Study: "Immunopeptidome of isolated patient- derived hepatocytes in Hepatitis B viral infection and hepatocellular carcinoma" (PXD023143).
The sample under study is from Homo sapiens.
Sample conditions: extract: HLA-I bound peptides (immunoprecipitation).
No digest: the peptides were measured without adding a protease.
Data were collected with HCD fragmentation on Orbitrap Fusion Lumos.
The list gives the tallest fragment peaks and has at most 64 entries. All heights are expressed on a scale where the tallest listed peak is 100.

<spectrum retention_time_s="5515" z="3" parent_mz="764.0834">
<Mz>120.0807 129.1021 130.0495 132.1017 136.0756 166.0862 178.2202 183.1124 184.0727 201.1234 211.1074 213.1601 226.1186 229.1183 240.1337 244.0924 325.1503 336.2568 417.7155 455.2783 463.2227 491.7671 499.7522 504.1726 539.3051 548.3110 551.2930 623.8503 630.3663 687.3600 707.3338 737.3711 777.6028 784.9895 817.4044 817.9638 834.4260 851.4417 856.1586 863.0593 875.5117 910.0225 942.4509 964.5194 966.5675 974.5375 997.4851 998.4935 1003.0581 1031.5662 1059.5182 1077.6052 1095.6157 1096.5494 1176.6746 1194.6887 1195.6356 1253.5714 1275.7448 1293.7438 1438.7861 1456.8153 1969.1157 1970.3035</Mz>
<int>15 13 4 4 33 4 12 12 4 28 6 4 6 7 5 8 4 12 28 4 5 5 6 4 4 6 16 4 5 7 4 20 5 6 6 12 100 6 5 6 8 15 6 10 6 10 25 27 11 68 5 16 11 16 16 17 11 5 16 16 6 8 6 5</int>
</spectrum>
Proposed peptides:
#1 EVGGEALGRLLVVYPWTQRF	confident, 99%
Molecular formula: C107H164N28O28
Explained intensity: 77%
Peaks accounted for:
mz,ion
120.0807,imm. F
136.0756,imm. Y
166.0862,y1
201.1234,a2
211.1074,b2-H2O
213.1601,internal LV
229.1183,b2
244.0924,internal GGE
325.1503,b4-H2O
417.7155,y6++
491.7671,b10++
539.3051,b11-H2O++
548.3110,b11++
551.2930,y4
737.3711,y5
817.4044,y6-NH3
817.9638,y13++
834.4260,y6
851.4417,b9-H2O
910.0225,y15++
964.5194,b10-H2O
974.5375,y16++
997.4851,y7
998.4935,y7 isotope
1003.0581,y17++
1031.5662,y18++
1077.6052,b11-H2O
1095.6157,b11
1096.5494,y8
1176.6746,b12-H2O
1194.6887,b12
1195.6356,y9
1275.7448,b13-H2O
1293.7438,b13
1456.8153,b14